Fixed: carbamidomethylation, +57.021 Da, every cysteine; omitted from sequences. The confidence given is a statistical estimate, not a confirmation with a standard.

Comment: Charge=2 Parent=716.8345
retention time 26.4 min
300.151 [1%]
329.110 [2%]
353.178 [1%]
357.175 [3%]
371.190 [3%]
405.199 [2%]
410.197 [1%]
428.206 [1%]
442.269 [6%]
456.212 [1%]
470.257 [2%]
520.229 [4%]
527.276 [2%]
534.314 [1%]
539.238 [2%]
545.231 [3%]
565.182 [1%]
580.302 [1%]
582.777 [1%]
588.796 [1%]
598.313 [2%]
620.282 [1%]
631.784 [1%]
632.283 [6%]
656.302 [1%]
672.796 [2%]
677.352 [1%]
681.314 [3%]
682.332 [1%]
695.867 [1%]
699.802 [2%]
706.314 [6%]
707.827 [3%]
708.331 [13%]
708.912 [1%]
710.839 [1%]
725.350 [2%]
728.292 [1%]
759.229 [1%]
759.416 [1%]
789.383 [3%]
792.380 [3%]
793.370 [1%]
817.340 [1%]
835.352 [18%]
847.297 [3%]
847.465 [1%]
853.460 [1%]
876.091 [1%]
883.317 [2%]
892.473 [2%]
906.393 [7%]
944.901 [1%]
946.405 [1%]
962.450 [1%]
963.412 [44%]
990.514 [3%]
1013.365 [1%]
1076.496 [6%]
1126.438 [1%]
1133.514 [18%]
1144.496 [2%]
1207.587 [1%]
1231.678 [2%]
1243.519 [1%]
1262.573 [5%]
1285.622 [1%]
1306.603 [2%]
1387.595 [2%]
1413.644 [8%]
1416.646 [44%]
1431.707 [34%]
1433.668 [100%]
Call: AVEGLGAEWDTER
Match probability: 99%
Elemental formula: C61H93N17O23; Monoisotopic mass: 1431.6630 Da; Precursor mass error: -6.0 ppm; Share of listed intensity explained: 36%; Backbone bonds with an ion: 10 of 12; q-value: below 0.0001; Protein: DNA damage-binding protein 1 (PDIGIT_LOCUS5525, A0A9W4UAK7); Position in protein: 1143-1155; Species: Periconia digitata
Explained peaks:
| m/z | ion |
|---|---|
| 405.199 | y3 |
| 520.229 | y4 |
| 706.314 | y5 |
| 835.352 | y6 |
| 906.393 | y7 |
| 963.412 | y8 |
| 1076.496 | y9 |
| 1133.514 | y10 |
| 1262.573 | y11 |
| 631.784 | y11++ |
| 681.314 | y12++ |
| 300.151 | b3 |
| 357.175 | b4 |
| 470.257 | b5 |
| 527.276 | b6 |
| 598.313 | b7 |
| 817.340 | y6-H2O |
| 946.405 | y8-NH3 |
| 672.796 | y12-NH3++ |
| 580.302 | b7-H2O |
| 707.827 | p-H2O++ |
| 708.331 | p-NH3++ |
| 371.190 | int LGAE |

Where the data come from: Biological source: Periconia digitata. Protease for the digest: trypsin. Instrument used: timsTOF Pro.